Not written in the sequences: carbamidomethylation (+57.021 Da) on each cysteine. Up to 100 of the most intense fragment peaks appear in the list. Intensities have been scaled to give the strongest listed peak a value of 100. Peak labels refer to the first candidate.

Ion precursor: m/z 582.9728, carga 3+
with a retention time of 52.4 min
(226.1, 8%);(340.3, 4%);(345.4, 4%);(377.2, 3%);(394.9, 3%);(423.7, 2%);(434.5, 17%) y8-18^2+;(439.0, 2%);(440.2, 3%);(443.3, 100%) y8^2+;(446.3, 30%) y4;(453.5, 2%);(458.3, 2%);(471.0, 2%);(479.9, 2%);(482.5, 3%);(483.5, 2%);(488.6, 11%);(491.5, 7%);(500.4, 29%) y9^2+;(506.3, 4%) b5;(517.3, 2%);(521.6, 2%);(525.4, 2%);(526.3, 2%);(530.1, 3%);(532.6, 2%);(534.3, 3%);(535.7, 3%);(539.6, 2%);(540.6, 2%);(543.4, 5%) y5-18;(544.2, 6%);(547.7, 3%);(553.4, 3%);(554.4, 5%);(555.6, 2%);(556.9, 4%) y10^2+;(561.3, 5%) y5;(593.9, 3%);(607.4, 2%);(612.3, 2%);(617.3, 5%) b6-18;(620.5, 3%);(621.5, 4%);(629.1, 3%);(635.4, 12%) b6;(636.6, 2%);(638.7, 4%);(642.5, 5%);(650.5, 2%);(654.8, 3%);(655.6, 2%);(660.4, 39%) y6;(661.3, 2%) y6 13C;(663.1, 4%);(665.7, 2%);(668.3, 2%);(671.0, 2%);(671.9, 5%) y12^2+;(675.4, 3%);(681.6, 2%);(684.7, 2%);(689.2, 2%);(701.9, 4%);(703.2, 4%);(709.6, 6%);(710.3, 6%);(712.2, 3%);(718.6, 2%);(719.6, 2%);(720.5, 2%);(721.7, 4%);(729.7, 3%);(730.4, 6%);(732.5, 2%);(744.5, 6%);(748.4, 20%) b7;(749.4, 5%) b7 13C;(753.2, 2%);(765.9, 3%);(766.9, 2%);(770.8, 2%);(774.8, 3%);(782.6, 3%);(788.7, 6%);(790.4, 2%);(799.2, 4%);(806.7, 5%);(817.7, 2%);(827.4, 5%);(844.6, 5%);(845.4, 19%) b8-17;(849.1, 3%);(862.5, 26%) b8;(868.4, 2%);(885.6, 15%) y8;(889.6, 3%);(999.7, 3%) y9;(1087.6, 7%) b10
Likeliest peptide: LGAYTEINPQVDTGIR, high
Chemical formula: C76H123N21O26; Monoisotopic mass: 1745.8948 Da; Precursor mass error: +1.0 ppm; Matched intensity: 57%; Bond coverage: 8 of 15; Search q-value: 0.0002; Observed mass: 1745.897 Da; Order not fixed by the main ion series: L1-Y4, P9-Q10, T13-R16

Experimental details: Proteins were subjected to digestion with trypsin. Expect fragment mass errors of up to 0.5 m/z.